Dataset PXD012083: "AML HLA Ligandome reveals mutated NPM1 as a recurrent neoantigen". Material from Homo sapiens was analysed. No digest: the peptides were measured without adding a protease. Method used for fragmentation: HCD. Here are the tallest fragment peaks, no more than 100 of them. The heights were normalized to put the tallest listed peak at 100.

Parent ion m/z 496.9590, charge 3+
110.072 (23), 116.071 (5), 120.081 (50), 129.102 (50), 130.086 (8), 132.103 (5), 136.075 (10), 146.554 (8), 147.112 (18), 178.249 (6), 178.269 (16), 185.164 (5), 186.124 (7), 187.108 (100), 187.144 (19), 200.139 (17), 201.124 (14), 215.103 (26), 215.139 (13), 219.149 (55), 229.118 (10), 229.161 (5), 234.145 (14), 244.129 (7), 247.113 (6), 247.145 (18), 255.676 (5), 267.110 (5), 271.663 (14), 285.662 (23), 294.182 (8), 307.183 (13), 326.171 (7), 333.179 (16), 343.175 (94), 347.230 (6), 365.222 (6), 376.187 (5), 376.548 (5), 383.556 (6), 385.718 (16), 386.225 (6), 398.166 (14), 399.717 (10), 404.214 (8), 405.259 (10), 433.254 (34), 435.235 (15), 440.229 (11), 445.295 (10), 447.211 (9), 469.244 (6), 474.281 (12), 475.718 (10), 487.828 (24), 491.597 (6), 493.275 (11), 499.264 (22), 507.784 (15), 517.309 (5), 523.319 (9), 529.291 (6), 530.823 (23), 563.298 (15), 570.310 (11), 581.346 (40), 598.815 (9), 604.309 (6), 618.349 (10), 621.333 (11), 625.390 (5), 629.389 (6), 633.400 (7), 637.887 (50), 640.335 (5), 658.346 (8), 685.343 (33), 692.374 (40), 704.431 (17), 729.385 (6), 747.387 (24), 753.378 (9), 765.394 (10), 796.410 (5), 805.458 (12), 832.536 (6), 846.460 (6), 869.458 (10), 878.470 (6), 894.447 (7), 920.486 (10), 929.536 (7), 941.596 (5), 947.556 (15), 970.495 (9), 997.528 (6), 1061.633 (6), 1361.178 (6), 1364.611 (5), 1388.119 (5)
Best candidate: DVITIDKATGKISK (0.99)
Modified residues: none
Elemental formula: C65H117N17O22
Precursor mass error: -0.5 ppm
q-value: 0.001
Protein match: RuvB-like 2 (RUVBL2, Q9Y230)
Protein positions: 191-204
Organism: Homo sapiens
Measured neutral mass: 1487.855 Da
Annotation: 129.102 (y1-H2O) | 130.086 (y1-NH3) | 147.112 (y1) | 187.108 (a2) | 215.103 (b2) | 229.161 (y4-H2O++) | 234.145 (y2) | 347.230 (y3) | 474.281 (y9++) | 499.264 (b10-NH3++) | 507.784 (b10++) | 530.823 (y10++) | 581.346 (y11++) | 633.400 (y6) | 637.887 (y12++) | 704.431 (y7) | 832.536 (y8) | 929.536 (y9-H2O) | 947.556 (y9) | 997.528 (b10-NH3)